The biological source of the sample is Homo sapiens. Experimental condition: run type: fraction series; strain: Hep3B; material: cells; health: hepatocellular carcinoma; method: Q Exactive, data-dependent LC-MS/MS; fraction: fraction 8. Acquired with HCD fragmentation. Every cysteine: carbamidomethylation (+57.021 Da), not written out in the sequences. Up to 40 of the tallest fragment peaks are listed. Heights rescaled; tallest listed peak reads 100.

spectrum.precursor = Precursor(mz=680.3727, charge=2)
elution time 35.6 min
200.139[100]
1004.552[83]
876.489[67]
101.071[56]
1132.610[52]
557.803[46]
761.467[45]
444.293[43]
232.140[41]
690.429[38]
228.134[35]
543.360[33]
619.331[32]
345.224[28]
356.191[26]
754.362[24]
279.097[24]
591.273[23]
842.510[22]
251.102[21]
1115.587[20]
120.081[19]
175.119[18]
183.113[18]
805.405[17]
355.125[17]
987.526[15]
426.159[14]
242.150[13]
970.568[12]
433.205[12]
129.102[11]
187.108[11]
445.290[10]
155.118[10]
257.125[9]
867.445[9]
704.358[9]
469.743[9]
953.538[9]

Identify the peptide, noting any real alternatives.
NLQQDAFVVIGR
Match probability: 99%

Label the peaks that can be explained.
175.119 y1, 232.140 y2, 345.224 y3, 444.293 y4, 543.360 y5, 690.429 y6, 761.467 y7, 876.489 y8, 1004.552 y9, 1132.610 y10, 228.134 b2, 356.191 b3, 987.526 y9-NH3, 1115.587 y10-NH3, 557.803 y10-H2O(2+), 200.139 a2, 242.150 LQ internal, 257.125 QQ internal, 433.205 DAFV internal, 101.071 imm Q, 120.081 imm F

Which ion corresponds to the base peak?
The ion a2 accounts for m/z 200.139: the first 2 residues (NL), charge 1+, minus CO.